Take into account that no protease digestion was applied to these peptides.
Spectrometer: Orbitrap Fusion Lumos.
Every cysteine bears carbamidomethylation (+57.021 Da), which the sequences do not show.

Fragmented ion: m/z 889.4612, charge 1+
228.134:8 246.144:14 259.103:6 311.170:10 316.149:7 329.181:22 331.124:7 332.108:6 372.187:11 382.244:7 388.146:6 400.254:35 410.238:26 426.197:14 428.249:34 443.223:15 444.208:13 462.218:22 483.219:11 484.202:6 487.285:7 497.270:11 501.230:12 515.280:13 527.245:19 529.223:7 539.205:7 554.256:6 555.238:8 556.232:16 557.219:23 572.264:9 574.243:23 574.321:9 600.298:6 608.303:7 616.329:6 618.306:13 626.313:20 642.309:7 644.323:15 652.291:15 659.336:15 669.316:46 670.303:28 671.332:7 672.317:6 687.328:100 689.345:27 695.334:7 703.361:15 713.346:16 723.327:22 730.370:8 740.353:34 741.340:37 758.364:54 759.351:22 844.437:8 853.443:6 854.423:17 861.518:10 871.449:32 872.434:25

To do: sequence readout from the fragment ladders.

Since the precursor at m/z 889.4612 has charge 1+, its neutral mass is 888.454 Da.

y series | from C-terminus | start H2O + H+ (19.018):
y2 246.144: +227.126 = possibly A + R, or L/I + N, or Q + V (order not shown)
y4 462.218: +216.074 = possibly D + T, or E + S (order not shown)
y? 618.306: +156.088 = possibly R, or G + V (order not shown)
y? 689.345: +71.039 = A
Last y -> MH+ (whole peptide): 200.12 = possibly L/I + S, or T + V (order not shown)

b ions read from the N-terminal end; the starting point is a proton (1.007):
b? 329.181: +328.174 = unidentified residues
b? 428.249: +99.068 = V
b? 515.280: +87.031 = S
b? 644.323: +129.043 = E
b? 758.364: +114.041 = N
From the final b ion to the whole peptide (MH+ minus water): 113.09 = L/I

b 329.181 plus y 618.306 differs from the neutral mass plus two protons by 57.02 = G

Reading, N- to C-terminus: <200.12>AGVSENL (unresolved stretches are given as masses). L is written for L/I.

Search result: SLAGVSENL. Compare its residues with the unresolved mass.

Gap 200.12 -> SL (200.116)
The whole peptide comes to 888.455 Da, against 888.454 measured.

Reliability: 0.99
Fragment annotation:
* 228.134 = y2-18
* 246.144 = y2
* 311.170 = b4-18
* 316.149 = internal VSE
* 329.181 = b4
* 331.124 = internal SEN
* 400.254 = a5
* 410.238 = b5-18
* 428.249 = b5
* 444.208 = y4-18
* 462.218 = y4
* 487.285 = a6
* 497.270 = b6-18
* 515.280 = b6
* 600.298 = y6-18
* 616.329 = a7
* 618.306 = y6
* 626.313 = b7-18
* 644.323 = b7
* 671.332 = y7-18
* 672.317 = y7-17
* 689.345 = y7
* 730.370 = a8
* 740.353 = b8-18
* 741.340 = b8-17
* 758.364 = b8
* 871.449 = precursor-18
* 872.434 = precursor-17